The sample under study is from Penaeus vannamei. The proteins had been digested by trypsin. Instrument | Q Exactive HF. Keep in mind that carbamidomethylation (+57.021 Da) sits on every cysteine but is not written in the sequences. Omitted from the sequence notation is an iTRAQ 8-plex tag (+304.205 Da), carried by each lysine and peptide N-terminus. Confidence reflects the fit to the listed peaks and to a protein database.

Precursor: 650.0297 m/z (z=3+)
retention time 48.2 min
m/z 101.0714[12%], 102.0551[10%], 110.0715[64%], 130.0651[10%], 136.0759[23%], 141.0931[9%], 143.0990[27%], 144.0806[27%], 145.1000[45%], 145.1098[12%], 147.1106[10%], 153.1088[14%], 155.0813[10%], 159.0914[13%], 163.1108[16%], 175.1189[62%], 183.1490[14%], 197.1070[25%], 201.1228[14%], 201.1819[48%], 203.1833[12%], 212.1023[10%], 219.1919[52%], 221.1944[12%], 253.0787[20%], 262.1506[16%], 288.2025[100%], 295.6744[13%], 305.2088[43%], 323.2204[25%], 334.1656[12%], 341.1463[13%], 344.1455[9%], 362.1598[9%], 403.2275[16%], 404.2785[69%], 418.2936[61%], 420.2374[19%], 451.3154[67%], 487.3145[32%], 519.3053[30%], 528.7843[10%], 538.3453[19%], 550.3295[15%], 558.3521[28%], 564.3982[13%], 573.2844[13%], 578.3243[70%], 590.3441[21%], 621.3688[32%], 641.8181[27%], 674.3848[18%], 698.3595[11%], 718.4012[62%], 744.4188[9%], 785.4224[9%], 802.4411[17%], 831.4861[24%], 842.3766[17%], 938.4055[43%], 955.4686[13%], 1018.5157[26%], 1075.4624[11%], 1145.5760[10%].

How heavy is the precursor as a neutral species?
1947.067 Da [(m/z − 1.00728) × 3].

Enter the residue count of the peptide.
Number of residues: 15.

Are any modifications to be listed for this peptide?
None to report.

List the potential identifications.
DVAQLVTDQGTILDR
Estimated probability: 98%

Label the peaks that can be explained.
immonium Q 101.0714 | y1 175.1189 | y3 403.2275 | b1 420.2374 | b2 519.3053 | b3 590.3441 | y6 674.3848 | b4 718.4012 | y7-NH3 785.4224 | y7 802.4411 | b5 831.4861 | y9 1018.5157

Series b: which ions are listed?
b1, b2, b3, b4 and b5.